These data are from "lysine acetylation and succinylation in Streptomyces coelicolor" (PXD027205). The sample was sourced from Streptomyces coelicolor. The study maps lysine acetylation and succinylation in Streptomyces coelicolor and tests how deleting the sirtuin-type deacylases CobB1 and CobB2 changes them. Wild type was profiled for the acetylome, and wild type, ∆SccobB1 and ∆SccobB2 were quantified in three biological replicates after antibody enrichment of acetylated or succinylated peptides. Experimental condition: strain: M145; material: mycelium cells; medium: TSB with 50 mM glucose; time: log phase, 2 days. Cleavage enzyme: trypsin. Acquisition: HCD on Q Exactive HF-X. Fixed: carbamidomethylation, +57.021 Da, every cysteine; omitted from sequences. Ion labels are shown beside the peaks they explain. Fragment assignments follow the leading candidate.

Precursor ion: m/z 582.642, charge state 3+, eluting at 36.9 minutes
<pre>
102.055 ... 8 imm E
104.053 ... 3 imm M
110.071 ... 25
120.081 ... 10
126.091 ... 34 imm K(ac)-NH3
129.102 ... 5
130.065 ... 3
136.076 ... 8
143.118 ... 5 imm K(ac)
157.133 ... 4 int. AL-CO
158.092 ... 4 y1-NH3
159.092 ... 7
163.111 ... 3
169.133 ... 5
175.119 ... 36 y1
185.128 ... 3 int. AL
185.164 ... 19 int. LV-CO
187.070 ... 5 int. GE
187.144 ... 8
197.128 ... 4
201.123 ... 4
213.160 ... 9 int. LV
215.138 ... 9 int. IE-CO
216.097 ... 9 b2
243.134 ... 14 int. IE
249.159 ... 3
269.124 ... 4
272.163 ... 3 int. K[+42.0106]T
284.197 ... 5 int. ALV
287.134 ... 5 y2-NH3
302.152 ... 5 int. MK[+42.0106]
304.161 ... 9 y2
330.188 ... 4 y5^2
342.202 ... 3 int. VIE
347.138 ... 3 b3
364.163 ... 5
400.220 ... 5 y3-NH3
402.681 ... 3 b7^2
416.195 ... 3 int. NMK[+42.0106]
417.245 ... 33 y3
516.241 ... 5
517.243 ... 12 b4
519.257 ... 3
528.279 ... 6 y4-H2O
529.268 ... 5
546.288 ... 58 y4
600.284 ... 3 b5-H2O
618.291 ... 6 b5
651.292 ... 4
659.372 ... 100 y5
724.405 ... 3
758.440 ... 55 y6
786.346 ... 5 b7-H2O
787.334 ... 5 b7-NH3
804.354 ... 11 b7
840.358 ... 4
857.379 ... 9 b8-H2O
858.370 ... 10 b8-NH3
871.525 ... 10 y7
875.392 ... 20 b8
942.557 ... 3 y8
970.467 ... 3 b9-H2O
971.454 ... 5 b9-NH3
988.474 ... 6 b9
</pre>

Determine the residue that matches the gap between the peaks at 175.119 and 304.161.
With a residue mass of 129.043, glutamate (E) matches the gap of 129.042.

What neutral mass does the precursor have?
The calculation (m/z − 1.00728) × 3 returns 1744.904 Da.

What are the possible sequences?
TNMK[+42.0106]TGEALVIELER
Match probability: 0.99

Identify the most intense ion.
That peak, m/z 659.372, is y5: the last 5 residues (IELER), charge 1+.

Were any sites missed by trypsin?
Zero missed sites.

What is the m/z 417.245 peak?
Identity of m/z 417.245: y3 - the last 3 residues (LER), charge 1+.